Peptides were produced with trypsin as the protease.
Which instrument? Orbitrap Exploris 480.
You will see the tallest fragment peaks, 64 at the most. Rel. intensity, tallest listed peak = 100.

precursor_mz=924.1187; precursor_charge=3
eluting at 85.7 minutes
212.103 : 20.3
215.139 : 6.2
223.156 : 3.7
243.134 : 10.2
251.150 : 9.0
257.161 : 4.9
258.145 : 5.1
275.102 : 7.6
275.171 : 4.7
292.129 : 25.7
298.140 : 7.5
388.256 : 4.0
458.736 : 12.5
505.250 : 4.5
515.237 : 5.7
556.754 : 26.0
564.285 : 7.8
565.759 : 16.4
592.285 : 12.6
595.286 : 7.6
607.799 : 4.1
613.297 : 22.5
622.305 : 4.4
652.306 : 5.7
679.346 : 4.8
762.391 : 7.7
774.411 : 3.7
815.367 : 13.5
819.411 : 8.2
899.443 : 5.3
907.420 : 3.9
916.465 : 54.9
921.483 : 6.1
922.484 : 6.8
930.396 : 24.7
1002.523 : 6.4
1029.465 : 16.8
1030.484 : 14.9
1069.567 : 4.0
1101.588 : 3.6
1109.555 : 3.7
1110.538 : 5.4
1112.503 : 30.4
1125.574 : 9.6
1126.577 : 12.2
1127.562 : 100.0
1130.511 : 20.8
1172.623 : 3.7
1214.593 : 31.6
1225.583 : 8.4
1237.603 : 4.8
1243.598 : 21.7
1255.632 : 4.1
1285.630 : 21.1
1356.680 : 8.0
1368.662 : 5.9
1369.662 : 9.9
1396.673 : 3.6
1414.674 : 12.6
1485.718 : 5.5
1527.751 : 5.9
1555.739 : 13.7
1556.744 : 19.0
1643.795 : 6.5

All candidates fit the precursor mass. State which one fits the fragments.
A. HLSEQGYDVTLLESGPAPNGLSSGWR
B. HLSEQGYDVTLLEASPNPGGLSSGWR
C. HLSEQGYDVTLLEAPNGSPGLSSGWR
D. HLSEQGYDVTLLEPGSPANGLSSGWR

HLSEQGYDVTLLEASPNPGGLSSGWR (B). Matches among the b and y ions: 21 for A, 27 for B, 23 for C and 20 for D.

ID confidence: 0.99
Annotated peaks: {"212.103": "int. PN", "215.139": "int. TL", "223.156": "a2", "243.134": "int. LE", "251.150": "b2", "258.145": "int. GLS", "458.736": "y9 2+", "505.250": "y4", "515.237": "b9 2+", "556.754": "b10-H2O 2+", "564.285": "y11 2+", "565.759": "b10 2+", "592.285": "y5", "595.286": "b5", "607.799": "y12 2+", "613.297": "b11-H2O 2+", "622.305": "b11 2+", "652.306": "b6", "762.391": "y7", "815.367": "b7", "819.411": "y8", "899.443": "y9-NH3", "916.465": "y9", "930.396": "b8", "1029.465": "b9", "1109.555": "y11-H2O", "1110.538": "y11-NH3", "1112.503": "b10-H2O", "1127.562": "y11", "1130.511": "b10", "1214.593": "y12", "1225.583": "b11-H2O", "1243.598": "b11", "1285.630": "y13", "1356.680": "b12", "1396.673": "y14-H2O", "1414.674": "y14", "1485.718": "b13", "1527.751": "y15", "1643.795": "b15"}